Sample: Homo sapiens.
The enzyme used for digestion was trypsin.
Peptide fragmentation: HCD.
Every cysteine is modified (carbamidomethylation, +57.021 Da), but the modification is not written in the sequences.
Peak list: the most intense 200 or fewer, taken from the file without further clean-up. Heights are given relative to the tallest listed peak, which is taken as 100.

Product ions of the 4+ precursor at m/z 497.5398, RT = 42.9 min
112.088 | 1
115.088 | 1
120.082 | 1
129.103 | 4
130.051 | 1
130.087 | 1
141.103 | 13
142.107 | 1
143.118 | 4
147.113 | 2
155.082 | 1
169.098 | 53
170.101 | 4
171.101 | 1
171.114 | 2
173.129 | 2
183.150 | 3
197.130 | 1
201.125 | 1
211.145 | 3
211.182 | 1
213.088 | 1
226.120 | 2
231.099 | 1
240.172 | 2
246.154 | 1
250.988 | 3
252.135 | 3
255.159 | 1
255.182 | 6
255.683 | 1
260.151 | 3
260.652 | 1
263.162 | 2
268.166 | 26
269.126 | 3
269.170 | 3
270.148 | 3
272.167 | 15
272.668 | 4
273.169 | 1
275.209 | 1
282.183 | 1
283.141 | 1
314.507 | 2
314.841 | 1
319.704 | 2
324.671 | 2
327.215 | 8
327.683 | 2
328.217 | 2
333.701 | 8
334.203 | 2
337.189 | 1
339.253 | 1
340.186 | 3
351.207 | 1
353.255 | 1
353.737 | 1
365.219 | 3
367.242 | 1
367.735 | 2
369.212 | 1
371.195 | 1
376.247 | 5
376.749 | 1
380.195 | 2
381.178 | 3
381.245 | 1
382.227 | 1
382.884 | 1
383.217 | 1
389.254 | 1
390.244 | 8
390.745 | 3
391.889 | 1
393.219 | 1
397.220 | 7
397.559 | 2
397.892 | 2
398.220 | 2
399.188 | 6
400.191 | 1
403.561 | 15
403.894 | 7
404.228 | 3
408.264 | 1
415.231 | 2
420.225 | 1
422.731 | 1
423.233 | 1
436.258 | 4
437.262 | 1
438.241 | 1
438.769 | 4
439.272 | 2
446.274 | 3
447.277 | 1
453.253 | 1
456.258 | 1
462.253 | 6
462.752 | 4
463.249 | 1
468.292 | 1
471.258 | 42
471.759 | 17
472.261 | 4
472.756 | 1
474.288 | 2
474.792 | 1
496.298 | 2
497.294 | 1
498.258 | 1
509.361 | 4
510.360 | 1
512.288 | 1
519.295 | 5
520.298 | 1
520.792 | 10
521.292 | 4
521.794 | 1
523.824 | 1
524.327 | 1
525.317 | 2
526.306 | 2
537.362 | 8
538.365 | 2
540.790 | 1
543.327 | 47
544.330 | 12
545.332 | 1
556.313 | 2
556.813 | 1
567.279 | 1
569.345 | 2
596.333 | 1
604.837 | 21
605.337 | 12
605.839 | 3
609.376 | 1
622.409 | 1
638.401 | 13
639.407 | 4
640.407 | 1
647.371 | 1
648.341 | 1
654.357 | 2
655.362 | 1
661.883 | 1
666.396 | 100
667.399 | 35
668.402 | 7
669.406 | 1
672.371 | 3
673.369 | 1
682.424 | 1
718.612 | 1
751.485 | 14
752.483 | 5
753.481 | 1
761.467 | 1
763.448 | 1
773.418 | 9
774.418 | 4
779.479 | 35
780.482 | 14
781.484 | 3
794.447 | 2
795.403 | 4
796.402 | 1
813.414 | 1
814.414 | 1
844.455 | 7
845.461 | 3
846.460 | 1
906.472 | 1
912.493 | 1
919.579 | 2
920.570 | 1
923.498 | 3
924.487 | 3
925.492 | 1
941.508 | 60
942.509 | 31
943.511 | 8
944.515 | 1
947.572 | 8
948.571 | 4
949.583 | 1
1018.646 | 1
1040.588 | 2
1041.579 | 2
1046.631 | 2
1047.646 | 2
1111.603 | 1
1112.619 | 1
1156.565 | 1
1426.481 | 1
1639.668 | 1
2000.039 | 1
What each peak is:
112.088 → imm R-NH3
129.103 → y1-H2O
130.087 → y1-NH3
141.103 → PA-CO internal
142.107 → PA-CO internal isotope
143.118 → a2
147.113 → y1
155.082 → PG internal
169.098 → PA internal
170.101 → PA internal isotope
171.114 → b2
183.150 → PL-CO internal
197.130 → VP internal
211.145 → PL internal
213.088 → TE-H2O internal
231.099 → TE internal
252.135 → PAT-H2O internal
268.166 → PAV internal
269.126 → PGN internal
269.170 → PAV internal isotope
270.148 → PAT internal
272.167 → y5(2+)
272.668 → y5(2+) isotope
273.169 → y5(2+) 2nd isotope
275.209 → y2
282.183 → LPA internal
314.507 → y9(3+)
314.841 → y9(3+) isotope
327.215 → b3
327.683 → y6-H2O(2+)
328.217 → b3 isotope
333.701 → b6(2+)
334.203 → b6(2+) isotope
340.186 → PLE internal
365.219 → PAVP internal
369.212 → VPAT internal
389.254 → y3
390.244 → b7(2+)
390.745 → b7(2+) isotope
397.220 → PGNK internal
398.220 → PGNK internal isotope
399.188 → PATE internal
400.191 → PATE internal isotope
403.561 → y12(3+)
403.894 → y12(3+) isotope
404.228 → y12(3+) 2nd isotope
422.731 → y8(2+)
436.258 → PAVPA internal
437.262 → PAVPA internal isotope
438.769 → b8(2+)
439.272 → b8(2+) isotope
446.274 → y4
447.277 → y4 isotope
462.253 → y9-H2O(2+)
462.752 → y9-H2O(2+) isotope
463.249 → y9-H2O(2+) 2nd isotope
471.258 → y9(2+)
471.759 → y9(2+) isotope
472.261 → y9(2+) 2nd isotope
474.288 → b9(2+)
474.792 → b9(2+) isotope
520.792 → y10(2+)
521.292 → y10(2+) isotope
521.794 → y10(2+) 2nd isotope
523.824 → b10(2+)
524.327 → b10(2+) isotope
543.327 → y5
544.330 → y5 isotope
545.332 → y5 2nd isotope
556.313 → y11(2+)
556.813 → y11(2+) isotope
604.837 → y12(2+)
605.337 → y12(2+) isotope
605.839 → y12(2+) 2nd isotope
638.401 → a6
639.407 → a6 isotope
640.407 → a6 2nd isotope
654.357 → y6-H2O
655.362 → y6-H2O isotope
666.396 → b6
667.399 → b6 isotope
668.402 → b6 2nd isotope
669.406 → b6 3rd isotope
672.371 → y6
673.369 → y6 isotope
751.485 → a7
752.483 → a7 isotope
753.481 → a7 2nd isotope
761.467 → b7-H2O
773.418 → y7
774.418 → y7 isotope
779.479 → b7
780.482 → b7 isotope
781.484 → b7 2nd isotope
844.455 → y8
845.461 → y8 isotope
846.460 → y8 2nd isotope
919.579 → a9
923.498 → y9-H2O
924.487 → y9-NH3
925.492 → y9-NH3 isotope
941.508 → y9
942.509 → y9 isotope
943.511 → y9 2nd isotope
944.515 → y9 3rd isotope
947.572 → b9
948.571 → b9 isotope
1018.646 → a10
1046.631 → b10
Match: GLRPLELPAVPATEPGNKK, very strong
PTMs: none
Precursor error: +2.0 ppm
Cleavages seen: 15 of 18
Protein match: Spindlin interactor and repressor of chromatin-binding protein (SPINDOC, Q9BUA3)
Position in protein: 195-213